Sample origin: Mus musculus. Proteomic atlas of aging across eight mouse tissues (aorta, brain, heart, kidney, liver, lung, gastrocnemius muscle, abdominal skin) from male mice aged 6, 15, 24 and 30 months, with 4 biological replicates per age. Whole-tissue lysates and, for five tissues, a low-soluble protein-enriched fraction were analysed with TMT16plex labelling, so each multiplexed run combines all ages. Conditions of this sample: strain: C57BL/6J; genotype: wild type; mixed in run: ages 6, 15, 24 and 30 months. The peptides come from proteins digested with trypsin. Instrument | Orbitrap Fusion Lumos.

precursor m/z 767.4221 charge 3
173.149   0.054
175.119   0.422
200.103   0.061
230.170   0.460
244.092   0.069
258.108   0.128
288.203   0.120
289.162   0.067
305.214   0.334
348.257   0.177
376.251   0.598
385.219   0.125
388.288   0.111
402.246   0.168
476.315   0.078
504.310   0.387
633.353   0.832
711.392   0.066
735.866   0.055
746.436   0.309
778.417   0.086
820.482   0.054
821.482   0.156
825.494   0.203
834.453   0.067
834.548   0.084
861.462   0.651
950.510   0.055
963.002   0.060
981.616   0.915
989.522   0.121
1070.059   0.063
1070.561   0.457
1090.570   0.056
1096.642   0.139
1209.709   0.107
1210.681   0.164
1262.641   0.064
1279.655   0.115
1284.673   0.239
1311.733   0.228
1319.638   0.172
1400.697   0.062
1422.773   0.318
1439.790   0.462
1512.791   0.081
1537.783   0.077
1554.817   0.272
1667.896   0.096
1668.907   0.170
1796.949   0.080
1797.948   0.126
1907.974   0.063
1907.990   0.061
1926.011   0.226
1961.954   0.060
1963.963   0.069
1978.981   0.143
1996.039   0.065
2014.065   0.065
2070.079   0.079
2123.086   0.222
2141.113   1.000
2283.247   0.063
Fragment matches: 175.119 -> y1 | 288.203 -> y2 | 402.246 -> y3 | 834.548 -> y4 | 981.616 -> y5 | 1096.642 -> y6 | 1210.681 -> y7 | 1311.733 -> y8 | 1439.790 -> y9 | 1554.817 -> y10 | 1667.896 -> y11 | 834.453 -> y11²⁺ | 1796.949 -> y12 | 963.002 -> y13²⁺ | 376.251 -> b1 | 504.310 -> b2 | 633.353 -> b3 | 746.436 -> b4 | 861.462 -> b5 | 989.522 -> b6 | 1090.570 -> b7 | 1319.638 -> b9 | 385.219 -> y3-NH3 | 1422.773 -> y9-NH3 | 711.392 -> y9-H2O²⁺ | 1537.783 -> y10-NH3 | 1907.974 -> y13-NH3 | 1996.039 -> b12-NH3 | 348.257 -> a1 | 476.315 -> a2 | 244.092 -> DQ internal | 258.108 -> QE internal | 305.214 -> cleaved tag | 1668.907 -> y11 isotope | 1797.948 -> y12 isotope
Putative peptide: [TMTpro]-AQEIDQTNDFK[TMTpro]NLR (99%)
Formula: C87[13C]14H164N24[15N]4O32 | Calculated monoisotopic mass: 2299.2418 Da | Mass error: +1.2 ppm | Matched intensity: 64% | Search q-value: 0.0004 | Protein: Isovaleryl-CoA dehydrogenase, mitochondrial (Ivd, Q9JHI5) | Order not shown by the fragments: none